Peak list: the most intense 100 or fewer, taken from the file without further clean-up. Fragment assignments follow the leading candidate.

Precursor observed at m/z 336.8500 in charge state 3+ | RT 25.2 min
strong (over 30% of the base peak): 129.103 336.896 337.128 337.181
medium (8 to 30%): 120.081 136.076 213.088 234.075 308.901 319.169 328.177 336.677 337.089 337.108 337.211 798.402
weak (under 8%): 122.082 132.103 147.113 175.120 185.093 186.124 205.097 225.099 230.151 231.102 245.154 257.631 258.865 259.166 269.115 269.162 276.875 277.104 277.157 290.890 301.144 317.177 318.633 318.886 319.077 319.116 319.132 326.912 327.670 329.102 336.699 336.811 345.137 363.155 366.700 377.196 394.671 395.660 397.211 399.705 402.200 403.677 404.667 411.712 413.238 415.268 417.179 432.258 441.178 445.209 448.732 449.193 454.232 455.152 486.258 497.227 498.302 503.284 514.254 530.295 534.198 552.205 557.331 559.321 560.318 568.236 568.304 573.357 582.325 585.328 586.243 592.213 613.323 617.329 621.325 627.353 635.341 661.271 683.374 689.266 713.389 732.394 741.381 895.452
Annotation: 136.076 imm(Y) | 798.402 y7 | 683.374 y6 | 454.232 y4 | 895.452 y8 | 582.325 y5 | 269.115 y2 | 399.705 y7^2 | 397.211 y3
Possible identities: {"LPDTKGKSY": "90%"}
PTMs: none
Theoretical neutral mass: 1007.5288 Da
Share of listed intensity explained: 7%
Backbone bonds with an ion: 7 of 8
Protein: 116 kDa U5 small nuclear ribonucleoprotein component (EFTUD2, Q15029)
Organism: Homo sapiens
Measured neutral mass: 1007.528 Da

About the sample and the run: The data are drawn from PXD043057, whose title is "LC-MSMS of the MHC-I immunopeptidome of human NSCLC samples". Sample from Homo sapiens. Take into account that no protease digestion was applied to these peptides. Analysis was carried out on orbitrap.